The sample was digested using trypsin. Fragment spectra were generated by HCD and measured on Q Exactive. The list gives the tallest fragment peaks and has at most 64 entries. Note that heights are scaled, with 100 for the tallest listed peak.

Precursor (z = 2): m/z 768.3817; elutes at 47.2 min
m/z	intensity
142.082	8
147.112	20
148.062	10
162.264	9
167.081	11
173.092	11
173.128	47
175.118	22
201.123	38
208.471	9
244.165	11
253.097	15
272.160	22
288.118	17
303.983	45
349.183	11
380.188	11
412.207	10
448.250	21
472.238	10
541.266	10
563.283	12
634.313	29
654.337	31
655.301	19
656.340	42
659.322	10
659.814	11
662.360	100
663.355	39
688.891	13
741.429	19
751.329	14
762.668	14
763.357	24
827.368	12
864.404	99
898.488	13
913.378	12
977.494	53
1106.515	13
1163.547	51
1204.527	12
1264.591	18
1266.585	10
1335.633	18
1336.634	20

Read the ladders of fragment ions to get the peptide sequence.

Precursor m/z 768.3817 at 2+ works out to 1534.749 Da neutral mass.

Series: y; read from: C-terminus; start: water plus a proton (19.018):
y1 175.118: +156.100 = R
y3 349.183: +174.065 = a gap consistent with S + S
y4 448.250: +99.067 = V
y5 563.283: +115.033 = D
y6 634.313: +71.030 = A
y7 763.357: +129.044 = E
y8 864.404: +101.047 = T
y9 977.494: +113.090 = L/I
y11 1163.547: +186.053 = tentatively A + D, or E + G, order unknown
y12 1264.591: +101.044 = T
y13 1335.633: +71.042 = A
Spacing between the final y ion and MH+: 200.12 = tentatively L/I + S, or T + V, order unknown

b ladder, read from the N-terminal end, beginning with a proton (1.007):
b2 201.123: +200.116 = tentatively L/I + S, or T + V, order unknown
b3 272.160: +71.037 = A

Partial sequence: {200.116}AT{186.053}LTEADV{174.065}R. L is written for L/I.

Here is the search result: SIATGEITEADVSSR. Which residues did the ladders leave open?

200.116: SI, 200.116 by calculation
186.053: GE, 186.064 by calculation
174.065: SS, 174.064 by calculation
The whole peptide comes to 1534.747 Da, against 1534.749 measured.

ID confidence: very high, 99%
Explained peaks:
- 173.092: int AT
- 173.128: a2+
- 175.118: y1+
- 201.123: b2+
- 244.165: a3+
- 272.160: b3+
- 288.118: int TGE
- 349.183: y3+
- 448.250: y4+
- 541.266: b6-H2O+
- 563.283: y5+
- 634.313: y6+
- 654.337: b7-H2O+
- 659.322: y13-H2O++
- 659.814: y13-NH3++
- 763.357: y7+
- 864.404: y8+
- 977.494: y9+
- 1163.547: y11+
- 1264.591: y12+
- 1335.633: y13+
- 1336.634: y13+ M+1